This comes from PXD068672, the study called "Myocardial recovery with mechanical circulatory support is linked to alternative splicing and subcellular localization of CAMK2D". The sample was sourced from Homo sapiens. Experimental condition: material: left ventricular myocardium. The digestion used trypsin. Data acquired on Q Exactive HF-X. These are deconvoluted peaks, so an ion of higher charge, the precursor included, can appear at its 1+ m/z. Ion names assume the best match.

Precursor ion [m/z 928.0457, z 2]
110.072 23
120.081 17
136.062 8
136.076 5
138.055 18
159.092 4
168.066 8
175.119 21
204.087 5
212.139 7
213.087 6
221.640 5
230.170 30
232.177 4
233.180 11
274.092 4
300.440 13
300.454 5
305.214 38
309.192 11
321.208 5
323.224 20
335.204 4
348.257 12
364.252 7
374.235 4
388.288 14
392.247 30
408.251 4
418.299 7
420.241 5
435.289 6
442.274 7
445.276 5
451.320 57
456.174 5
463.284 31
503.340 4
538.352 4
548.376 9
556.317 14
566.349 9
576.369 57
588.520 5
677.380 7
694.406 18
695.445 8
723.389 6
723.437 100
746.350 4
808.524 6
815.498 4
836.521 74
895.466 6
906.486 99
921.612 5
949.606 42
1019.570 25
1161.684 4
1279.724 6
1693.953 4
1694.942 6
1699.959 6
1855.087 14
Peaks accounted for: 451.320 y1; 566.349 y2; 694.406 y3; 906.486 y5; 1019.570 y6; 1279.724 y8; 392.247 b1; 463.284 b2; 576.369 b3; 723.437 b4; 836.521 b5; 949.606 b6; 1161.684 b8; 677.380 y3-NH3; 445.276 b2-H2O; 364.252 a1; 435.289 a2; 548.376 a3; 695.445 a4; 808.524 a5; 921.612 a6; 1855.087 prec; 213.087 int PD; 456.174 int PDQD; 120.081 immonium F; 305.214 intact tag
Proposed peptide: (tmtpro)-SALFILPDQDK(tmtpro) - confident, 99%
Molecular formula: C73[13C]14H141N15[15N]4O24
Error: +1.1 ppm
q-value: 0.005
Precursor neutral mass: 1854.077 Da
Specificity: one end was not made by the enzyme